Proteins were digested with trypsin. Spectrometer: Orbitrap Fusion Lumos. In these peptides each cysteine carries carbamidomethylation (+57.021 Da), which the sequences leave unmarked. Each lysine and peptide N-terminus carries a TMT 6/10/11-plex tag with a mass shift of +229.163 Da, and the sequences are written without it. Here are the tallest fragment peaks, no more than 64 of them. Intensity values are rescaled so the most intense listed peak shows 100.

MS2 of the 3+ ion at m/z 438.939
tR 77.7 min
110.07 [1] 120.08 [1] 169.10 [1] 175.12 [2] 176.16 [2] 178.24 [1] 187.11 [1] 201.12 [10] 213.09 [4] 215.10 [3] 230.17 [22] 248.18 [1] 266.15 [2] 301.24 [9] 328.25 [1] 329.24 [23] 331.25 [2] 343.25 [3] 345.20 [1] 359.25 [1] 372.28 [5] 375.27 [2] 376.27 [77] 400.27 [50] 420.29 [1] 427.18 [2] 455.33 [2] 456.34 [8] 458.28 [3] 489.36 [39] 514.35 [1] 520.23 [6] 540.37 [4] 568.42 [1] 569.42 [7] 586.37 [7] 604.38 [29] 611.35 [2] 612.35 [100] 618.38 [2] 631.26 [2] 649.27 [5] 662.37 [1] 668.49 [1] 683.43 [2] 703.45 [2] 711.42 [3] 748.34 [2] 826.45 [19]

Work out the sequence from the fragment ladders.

The 3+ precursor at m/z 438.939 corresponds to a neutral mass of 1313.795 Da.

Series: y; read from: C-terminus; start: water plus a proton (19.018):
y1 376.27: +357.25 = K(+229.16)
y2 489.36: +113.09 = L/I
y3 604.38: +115.02 = D
y4 703.45: +99.07 = V
Beyond the last y ion, up to the whole peptide (MH+): 611.35 = residues not identified by this step

b series, read from the N-terminus, beginning at a proton (1.007):
b1 329.24: +328.23 = V with the terminal +229.16
b2 400.27: +71.03 = A
b4 612.35: +212.08 = a gap consistent with D + P
b5 711.42: +99.07 = V
b6 826.45: +115.03 = D
What is left from the last b ion to MH+ less water: 470.34 = a gap consistent with K(+229.16) + L/I

Reading, N- to C-terminus: VA(212.08 Da)VDLK (unresolved stretches are given as masses). Read L as L or I.

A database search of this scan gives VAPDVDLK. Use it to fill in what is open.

PD accounts for the 212.08 gap (calc. 212.080).
Its calculated mass is 1313.796 Da, and the precursor gives 1313.795.

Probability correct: 0.99
Matched peaks:
  169.10 int(AP)
  187.11 int(DV-CO)
  213.09 int(PD)
  215.10 int(DV)
  230.17 intact tag
  301.24 a1
  329.24 b1
  359.25 y1-NH3
  372.28 a2
  376.27 y1
  400.27 b2
  427.18 int(PDVD)
  489.36 y2
  586.37 y3-H2O
  604.38 y3
  612.35 b4
  683.43 a5
  703.45 y4
  711.42 b5
  826.45 b6